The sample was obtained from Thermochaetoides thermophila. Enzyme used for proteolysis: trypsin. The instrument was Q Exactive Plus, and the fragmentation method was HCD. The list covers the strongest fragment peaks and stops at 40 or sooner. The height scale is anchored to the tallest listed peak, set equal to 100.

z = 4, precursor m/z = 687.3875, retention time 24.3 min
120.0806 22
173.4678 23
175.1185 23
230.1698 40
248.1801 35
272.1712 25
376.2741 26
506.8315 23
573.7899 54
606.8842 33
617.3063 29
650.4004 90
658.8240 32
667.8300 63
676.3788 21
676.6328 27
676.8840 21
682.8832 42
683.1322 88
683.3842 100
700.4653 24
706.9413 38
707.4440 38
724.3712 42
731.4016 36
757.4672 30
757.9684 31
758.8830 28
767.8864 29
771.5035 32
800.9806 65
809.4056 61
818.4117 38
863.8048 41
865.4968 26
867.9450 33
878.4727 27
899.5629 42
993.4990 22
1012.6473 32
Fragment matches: 120.0806 (imm. F) | 175.1185 (y1) | 230.1698 (whole tag) | 272.1712 (y2) | 506.8315 (y7++) | 573.7899 (b8++) | 606.8842 (y9++) | 617.3063 (b9++) | 650.4004 (y10++) | 658.8240 (b10-H2O++) | 667.8300 (b10++) | 682.8832 (p-H2O++++) | 683.1322 (p-NH3++++) | 683.3842 (p-NH3++++ M+1) | 700.4653 (y4) | 706.9413 (y11++) | 707.4440 (y11++ M+1) | 724.3712 (b11++) | 757.4672 (y12++) | 757.9684 (y12++ M+1) | 758.8830 (b12-H2O++) | 767.8864 (b12++) | 771.5035 (y5) | 800.9806 (y13++) | 809.4056 (b13-H2O++) | 818.4117 (b13++) | 865.4968 (y14++) | 867.9450 (b14++) | 899.5629 (y6) | 1012.6473 (y7)
First choice: (tmt)-RPFEGNSESTLSTVIQAAK(tmt)PR
Confidence in the match: firm
Could also be: none in contention
Chemical formula: C114[13C]8H202N32[15N]2O37 | Theoretical neutral mass: 2745.5179 Da | Bonds covered: 13 of 20 | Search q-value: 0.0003 | Taxon: Chaetomium thermophilum | Precursor neutral mass: 2745.521 Da | Order not fixed by the main ion series: R1-S7, A18-K19